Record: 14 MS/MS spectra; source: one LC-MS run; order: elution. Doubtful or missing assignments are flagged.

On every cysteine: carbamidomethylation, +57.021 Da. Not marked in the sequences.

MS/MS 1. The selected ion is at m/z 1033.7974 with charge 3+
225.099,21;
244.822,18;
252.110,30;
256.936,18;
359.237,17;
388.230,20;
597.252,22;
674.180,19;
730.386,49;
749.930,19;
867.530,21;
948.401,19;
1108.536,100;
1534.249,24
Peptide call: GVSESHANYGAFYHNNQN(deam)GGYTPSSAAAAR
Match confidence: 0.45
Interpreted peaks:
225.099 → int(SH)
252.110 → int(HN)
388.230 → y4
597.252 → b6
730.386 → y8
1108.536 → y12

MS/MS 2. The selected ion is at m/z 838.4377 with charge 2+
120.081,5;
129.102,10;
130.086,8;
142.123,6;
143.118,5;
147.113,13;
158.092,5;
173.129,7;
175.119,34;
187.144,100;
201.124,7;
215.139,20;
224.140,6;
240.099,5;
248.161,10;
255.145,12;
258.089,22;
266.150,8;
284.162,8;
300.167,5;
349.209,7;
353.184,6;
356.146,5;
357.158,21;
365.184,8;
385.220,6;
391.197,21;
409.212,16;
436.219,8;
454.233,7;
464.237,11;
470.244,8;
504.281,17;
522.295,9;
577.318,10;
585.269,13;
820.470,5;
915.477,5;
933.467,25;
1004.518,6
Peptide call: TIS(-h2o)STVTAPCVLDTTK
Match confidence: 0.80
Other candidates: TISS(-h2o)TVTAPCVLDTTK (0.05)
Interpreted peaks (first sequence):
129.102 → y1-H2O
130.086 → y1-NH3
147.113 → y1
173.129 → int(TV-CO)
187.144 → a2
201.124 → int(TV)
215.139 → b2
248.161 → y2
258.089 → int(PC)
266.150 → b3-H2O
284.162 → b3
349.209 → y3
353.184 → b4-H2O
357.158 → int(PCV)
454.233 → b5-H2O
464.237 → y4
470.244 → int(PCVL)
577.318 → y5
585.269 → int(PCVLD)
933.467 → y8
1004.518 → y9

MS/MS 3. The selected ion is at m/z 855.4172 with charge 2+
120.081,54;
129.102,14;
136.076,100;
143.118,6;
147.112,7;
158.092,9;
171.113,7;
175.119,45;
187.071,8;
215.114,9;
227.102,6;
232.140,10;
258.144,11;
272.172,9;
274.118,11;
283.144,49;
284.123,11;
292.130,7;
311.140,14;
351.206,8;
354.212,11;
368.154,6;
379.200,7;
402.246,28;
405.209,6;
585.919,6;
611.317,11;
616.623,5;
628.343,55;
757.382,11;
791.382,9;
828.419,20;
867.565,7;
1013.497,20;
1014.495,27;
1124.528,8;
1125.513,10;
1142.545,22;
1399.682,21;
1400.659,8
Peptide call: YFSGLQ(deam)GQAEPEGLGR
Match confidence: 0.50
Other candidates: YFSGLQGQ(deam)AEPEGLGR (0.50)
Interpreted peaks (first sequence):
120.081 → immonium F
136.076 → immonium Y
143.118 → int(GL-CO)
158.092 → y1-NH3
171.113 → int(GL)
175.119 → y1
187.071 → int(Q(deam)G)
215.114 → y2-NH3
227.102 → int(EP)
232.140 → y2
258.144 → int(SGL)
274.118 → int(FSG-H2O)
283.144 → a2
284.123 → int(PEG)
292.130 → int(FSG)
311.140 → b2
402.246 → y4
611.317 → y6-NH3
628.343 → y6
757.382 → y7
828.419 → y8
1013.497 → y10
1124.528 → y11-H2O
1125.513 → y11-NH3
1142.545 → y11
1399.682 → y14

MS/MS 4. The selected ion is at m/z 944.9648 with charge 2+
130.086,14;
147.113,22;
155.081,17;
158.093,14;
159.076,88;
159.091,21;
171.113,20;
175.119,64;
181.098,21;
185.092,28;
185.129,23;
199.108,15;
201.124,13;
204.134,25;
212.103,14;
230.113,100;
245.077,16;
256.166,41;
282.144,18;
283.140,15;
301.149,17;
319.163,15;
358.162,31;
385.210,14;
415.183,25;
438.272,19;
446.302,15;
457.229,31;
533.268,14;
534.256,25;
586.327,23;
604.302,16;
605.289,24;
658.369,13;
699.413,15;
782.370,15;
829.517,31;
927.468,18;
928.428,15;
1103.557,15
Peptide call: TGAAPTTDAGWAALAGSAN(deam)GK
Match confidence: 0.85
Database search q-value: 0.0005
Interpreted peaks:
130.086 → y1-NH3
147.113 → y1
159.076 → b2
159.091 → immonium W
171.113 → int(PT-CO)
181.098 → int(PT-H2O)
185.129 → int(AL)
199.108 → int(PT)
204.134 → y2
212.103 → b3-H2O
230.113 → b3
256.166 → int(AAL)
283.140 → b4-H2O
301.149 → b4
319.163 → y3
415.183 → int(PTTD)
534.256 → y6
605.289 → y7
1103.557 → y12

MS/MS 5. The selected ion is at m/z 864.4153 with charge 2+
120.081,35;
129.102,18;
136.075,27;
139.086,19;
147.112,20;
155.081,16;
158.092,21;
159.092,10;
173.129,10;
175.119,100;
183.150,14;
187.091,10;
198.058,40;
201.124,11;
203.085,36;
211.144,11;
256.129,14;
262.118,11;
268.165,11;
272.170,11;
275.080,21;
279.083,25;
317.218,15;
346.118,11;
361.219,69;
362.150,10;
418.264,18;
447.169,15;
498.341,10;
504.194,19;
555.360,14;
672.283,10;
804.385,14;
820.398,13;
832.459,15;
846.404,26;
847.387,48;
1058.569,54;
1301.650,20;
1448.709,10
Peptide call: MM(ox)FNEPENYGPLIR picked at isotope +1
Match confidence: 0.45
Other candidates: M(ox)MFNEPENYGPLIR picked at isotope +1 (0.45)
Interpreted peaks (first sequence):
120.081 → immonium F
136.075 → immonium Y
158.092 → y1-NH3
175.119 → y1
268.165 → int(GPL)
279.083 → b2
498.341 → y4
555.360 → y5
832.459 → y7
1058.569 → y9
1301.650 → y11
1448.709 → y12

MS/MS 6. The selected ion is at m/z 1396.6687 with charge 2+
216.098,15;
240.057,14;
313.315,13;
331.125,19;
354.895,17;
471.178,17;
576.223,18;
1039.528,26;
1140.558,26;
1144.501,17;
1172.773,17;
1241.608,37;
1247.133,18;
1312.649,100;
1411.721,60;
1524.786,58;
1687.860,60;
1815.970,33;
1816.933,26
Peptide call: ASNTDSANTDKYLVATTSSSGQAYIAR
Match confidence: 0.90
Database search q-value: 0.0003
Interpreted peaks:
216.098 → int(NT)
331.125 → int(NTD)
471.178 → b5-H2O
576.223 → b6
1039.528 → y10
1140.558 → y11
1241.608 → y12
1312.649 → y13
1411.721 → y14
1524.786 → y15
1687.860 → y16
1815.970 → y17

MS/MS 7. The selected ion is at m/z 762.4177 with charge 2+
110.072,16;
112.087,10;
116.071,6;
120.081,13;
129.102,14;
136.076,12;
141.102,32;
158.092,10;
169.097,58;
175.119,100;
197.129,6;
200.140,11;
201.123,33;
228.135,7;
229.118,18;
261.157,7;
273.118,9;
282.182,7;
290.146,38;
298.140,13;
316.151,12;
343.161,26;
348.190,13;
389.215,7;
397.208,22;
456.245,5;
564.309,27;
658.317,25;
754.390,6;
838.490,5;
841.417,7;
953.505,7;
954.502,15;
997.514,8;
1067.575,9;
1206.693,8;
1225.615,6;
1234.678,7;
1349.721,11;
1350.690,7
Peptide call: PALDLTVRPAAEDR
Match confidence: 0.90
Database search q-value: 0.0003
Taxon: Chlamydomonas reinhardtii
Interpreted peaks:
112.087 → immonium R-NH3
141.102 → a2
158.092 → y1-NH3
169.097 → b2
175.119 → y1
201.123 → int(TV)
229.118 → int(LD)
273.118 → y2-NH3
282.182 → b3
290.146 → y2
397.208 → b4
564.309 → y10²⁺
658.317 → y6
997.514 → y9-NH3
1225.615 → y11-NH3
1234.678 → b12

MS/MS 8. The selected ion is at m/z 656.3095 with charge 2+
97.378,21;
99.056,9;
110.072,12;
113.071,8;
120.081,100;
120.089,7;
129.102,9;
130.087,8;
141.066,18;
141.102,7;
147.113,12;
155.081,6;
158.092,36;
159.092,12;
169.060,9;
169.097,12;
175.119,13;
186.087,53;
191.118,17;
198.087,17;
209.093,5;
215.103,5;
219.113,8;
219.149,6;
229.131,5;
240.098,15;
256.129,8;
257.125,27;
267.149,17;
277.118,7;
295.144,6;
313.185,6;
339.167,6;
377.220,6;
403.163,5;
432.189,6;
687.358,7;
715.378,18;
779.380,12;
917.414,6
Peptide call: NAAFEPASM(ox)MVK
Match confidence: 0.65
Other candidates: NAAFEPASMM(ox)VK (0.05)
Interpreted peaks (first sequence):
120.081 → immonium F
129.102 → y1-H2O
130.087 → y1-NH3
141.102 → int(PA-CO)
147.113 → y1
158.092 → a2
169.060 → b2-NH3
169.097 → int(PA)
186.087 → b2
191.118 → int(AF-CO)
219.113 → int(AF)
229.131 → a3
240.098 → b3-NH3
256.129 → int(PAS)
257.125 → b3
277.118 → int(FE)
377.220 → y3
403.163 → int(PASM(ox))
715.378 → y7-CH4SO
779.380 → y7

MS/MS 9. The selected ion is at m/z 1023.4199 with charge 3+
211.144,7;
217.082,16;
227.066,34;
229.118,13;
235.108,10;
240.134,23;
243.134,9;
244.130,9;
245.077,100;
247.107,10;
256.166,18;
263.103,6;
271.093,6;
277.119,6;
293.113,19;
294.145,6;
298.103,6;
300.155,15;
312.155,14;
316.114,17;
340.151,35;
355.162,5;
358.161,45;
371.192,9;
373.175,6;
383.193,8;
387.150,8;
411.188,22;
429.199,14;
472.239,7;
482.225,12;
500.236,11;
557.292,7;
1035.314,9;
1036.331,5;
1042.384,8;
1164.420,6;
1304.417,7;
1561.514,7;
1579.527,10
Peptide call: EDLAALEKDFEEVGAESAEGAGEGEGEEY, carrying a calcium ion in place of two protons (+37.947 Da) at an undetermined site
Match confidence: 0.40
Interpreted peaks:
217.082 → a2
227.066 → b2-H2O
229.118 → int(DL)
235.108 → int(DF-CO)
243.134 → int(LE)
244.130 → int(KD)
245.077 → b2
256.166 → int(LAA)
263.103 → int(DF)
277.119 → int(FE)
293.113 → y2-H2O
298.103 → int(EGE-H2O)
300.155 → int(DLA)
316.114 → int(EGE)
340.151 → b3-H2O
358.161 → b3
371.192 → int(DLAA)
411.188 → b4-H2O
429.199 → b4
472.239 → a5
482.225 → b5-H2O
500.236 → b5
1035.314 → y10
1304.417 → y13-H2O
1561.514 → y16-H2O
1579.527 → y16

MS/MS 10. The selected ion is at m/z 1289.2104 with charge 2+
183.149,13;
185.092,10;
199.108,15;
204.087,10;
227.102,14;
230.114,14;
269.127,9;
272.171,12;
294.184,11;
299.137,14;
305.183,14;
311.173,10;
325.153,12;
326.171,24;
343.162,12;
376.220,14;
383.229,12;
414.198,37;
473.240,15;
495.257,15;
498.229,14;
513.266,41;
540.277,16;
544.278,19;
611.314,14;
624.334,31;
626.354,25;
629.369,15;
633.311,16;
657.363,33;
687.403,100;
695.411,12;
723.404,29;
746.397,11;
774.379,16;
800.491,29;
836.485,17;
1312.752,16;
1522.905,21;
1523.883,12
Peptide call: LGTGASAAYYVPLPSSAAVIPTIASAK picked at isotope +1
Match confidence: 0.60
Interpreted peaks:
230.114 → int(TGA)
305.183 → y3
311.173 → b4-H2O
343.162 → int(PSSA)
376.220 → y4
383.229 → int(PTIA)
414.198 → int(PSSAA)
513.266 → int(PSSAAV)
540.277 → b7-H2O
611.314 → b8-H2O
687.403 → y7
774.379 → b9-H2O
800.491 → y8
1312.752 → y14

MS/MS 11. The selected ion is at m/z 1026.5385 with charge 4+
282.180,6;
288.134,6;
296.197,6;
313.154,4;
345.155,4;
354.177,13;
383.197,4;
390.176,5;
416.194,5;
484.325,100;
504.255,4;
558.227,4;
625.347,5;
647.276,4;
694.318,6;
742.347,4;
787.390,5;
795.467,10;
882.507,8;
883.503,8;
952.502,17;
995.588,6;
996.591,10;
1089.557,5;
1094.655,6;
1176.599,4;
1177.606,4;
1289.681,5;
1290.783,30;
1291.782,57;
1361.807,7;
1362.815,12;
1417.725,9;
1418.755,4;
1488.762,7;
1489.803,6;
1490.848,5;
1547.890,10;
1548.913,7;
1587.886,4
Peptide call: AQPQQPDGAPATVPLAQSLGLTQDEVAGALSHPMVHELAR picked at isotope +2
Match confidence: 0.55
Interpreted peaks:
625.347 → y5
952.502 → y8
1089.557 → y9
1176.599 → y10
1177.606 → y10 13C
1289.681 → y11
1417.725 → y13
1488.762 → y14

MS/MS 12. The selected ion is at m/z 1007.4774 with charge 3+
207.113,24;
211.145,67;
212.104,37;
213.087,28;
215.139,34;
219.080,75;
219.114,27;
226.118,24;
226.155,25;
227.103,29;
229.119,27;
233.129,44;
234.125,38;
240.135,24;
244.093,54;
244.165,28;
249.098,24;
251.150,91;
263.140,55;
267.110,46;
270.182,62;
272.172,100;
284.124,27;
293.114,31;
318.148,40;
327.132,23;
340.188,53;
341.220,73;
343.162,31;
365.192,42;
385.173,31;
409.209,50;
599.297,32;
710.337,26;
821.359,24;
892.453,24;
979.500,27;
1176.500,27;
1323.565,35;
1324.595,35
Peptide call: VVAM(ox)YEPIESISFNVFDYGNQHEWK picked at isotope +2
Match confidence: 0.55
Interpreted peaks:
270.182 → b3
599.297 → y4
710.337 → y5-NH3
1176.500 → y9
1323.565 → y10

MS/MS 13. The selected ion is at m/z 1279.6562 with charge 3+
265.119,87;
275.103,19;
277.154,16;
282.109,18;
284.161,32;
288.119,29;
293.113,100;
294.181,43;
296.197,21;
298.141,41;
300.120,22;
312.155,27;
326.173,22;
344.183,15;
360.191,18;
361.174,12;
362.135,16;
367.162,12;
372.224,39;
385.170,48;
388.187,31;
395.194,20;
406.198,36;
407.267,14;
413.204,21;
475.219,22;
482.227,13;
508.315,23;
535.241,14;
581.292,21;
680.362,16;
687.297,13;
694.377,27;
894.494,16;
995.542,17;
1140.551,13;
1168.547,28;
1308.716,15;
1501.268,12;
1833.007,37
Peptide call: EYIETSLPAESPVVYGMHPNAELSLLTSLGETLFK picked at isotope +1
Match confidence: 0.75
Other candidates: EYIETSLPAESPVVYGMHPN(deam)AELSLLTSLGETLFK (0.10)
Interpreted peaks (first sequence):
265.119 → a2
275.103 → b2-H2O
277.154 → y2-NH3
284.161 → int(SPV)
288.119 → int(AES)
293.113 → b2
294.181 → y2
296.197 → int(PVV)
298.141 → int(PAE)
326.173 → int(IET-H2O)
344.183 → int(IET)
385.170 → int(PAES)
388.187 → b3-H2O
406.198 → b3
407.267 → y3
413.204 → int(ESPV)
482.227 → int(PAESP)
508.315 → y4
535.241 → b4
581.292 → int(PAESPV)
694.377 → y6
894.494 → y8
995.542 → y9
1833.007 → y17

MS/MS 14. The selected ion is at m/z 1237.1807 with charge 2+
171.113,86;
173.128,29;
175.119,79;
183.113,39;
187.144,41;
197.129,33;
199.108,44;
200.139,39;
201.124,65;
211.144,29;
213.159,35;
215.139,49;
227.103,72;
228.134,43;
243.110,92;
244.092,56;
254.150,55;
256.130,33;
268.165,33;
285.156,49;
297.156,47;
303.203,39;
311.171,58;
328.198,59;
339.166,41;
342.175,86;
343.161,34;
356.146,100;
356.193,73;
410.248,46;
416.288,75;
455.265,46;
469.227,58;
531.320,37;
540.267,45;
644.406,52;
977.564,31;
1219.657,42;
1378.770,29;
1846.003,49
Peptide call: VAGNIATPEEIASLEYAVLDLGVK picked at isotope +1
Match confidence: 0.90
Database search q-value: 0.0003
Taxon: Chlamydomonas reinhardtii
Interpreted peaks:
171.113 → b2
200.139 → a3
228.134 → b3
243.110 → int(AGN)
285.156 → int(GNI)
303.203 → y3
342.175 → b4
356.146 → int(PEE)
356.193 → int(AGNI)
416.288 → y4
455.265 → b5
469.227 → int(PEEI)
531.320 → y5
540.267 → int(PEEIA)
644.406 → y6
977.564 → y9
1846.003 → y17

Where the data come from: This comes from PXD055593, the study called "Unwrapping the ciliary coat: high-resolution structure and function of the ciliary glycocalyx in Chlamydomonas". Organism(s): Chlamydomonas reinhardtii. Experimental condition: strain: M32; genotype: wild type; material: isolated cilia. Digestion enzyme: trypsin. Acquired on Q Exactive HF with HCD.